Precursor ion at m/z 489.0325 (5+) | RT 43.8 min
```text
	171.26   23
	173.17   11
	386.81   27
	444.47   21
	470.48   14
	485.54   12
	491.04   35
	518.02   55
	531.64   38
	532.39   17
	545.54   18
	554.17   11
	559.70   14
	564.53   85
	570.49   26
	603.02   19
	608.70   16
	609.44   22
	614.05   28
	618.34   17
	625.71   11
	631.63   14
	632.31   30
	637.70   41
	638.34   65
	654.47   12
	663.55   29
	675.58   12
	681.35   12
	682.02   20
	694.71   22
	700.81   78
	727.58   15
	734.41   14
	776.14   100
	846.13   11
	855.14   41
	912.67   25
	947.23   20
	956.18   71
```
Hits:
1. AVATGMSDGTPKVHSDDFYMRR, confident, 99%
Modified residues: none
Formula: C103H161N31O34S2
Intensity explained: 52%
Bonds covered: 9 of 21
From protein: Signal-induced proliferation-associated 1-like protein 1 (SIPA1L1, A0A6J0TD81)
Position in protein: 12-33
Order not shown by the fragments: A1-V2, A3-T4, G5-M6, G9-T10, H14-R22
Fragment ions:
```text
	171.26   23 = b2
	173.17   11 = none
	386.81   27 = none
	444.47   21 = none
	470.48   14 = none
	485.54   12 = none
	491.04   35 = none
	518.02   55 = y12+++
	531.64   38 = none
	532.39   17 = none
	545.54   18 = y8++ or y13-H2O+++
	554.17   11 = none
	559.70   14 = none
	564.53   85 = none
	570.49   26 = y14+++
	603.02   19 = none
	608.70   16 = b13++ or y15+++
	609.44   22 = none
	614.05   28 = y9++
	618.34   17 = b7
	625.71   11 = none
	631.63   14 = none
	632.31   30 = none
	637.70   41 = y16+++
	638.34   65 = none
	654.47   12 = none
	663.55   29 = y10++
	675.58   12 = none
	681.35   12 = none
	682.02   20 = none
	694.71   22 = none
	700.81   78 = y18+++
	727.58   15 = y11++
	734.41   14 = none
	776.14   100 = y12++
	846.13   11 = y14-H2O++
	855.14   41 = y14++
	912.67   25 = y15++
	947.23   20 = none
	956.18   71 = y16++
```

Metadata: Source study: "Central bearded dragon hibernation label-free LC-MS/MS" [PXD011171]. The analysed material came from Pogona vitticeps. Cleavage enzyme: trypsin. Measured on Orbitrap Fusion Lumos. MS2 resolution: low (0.5 m/z tolerance).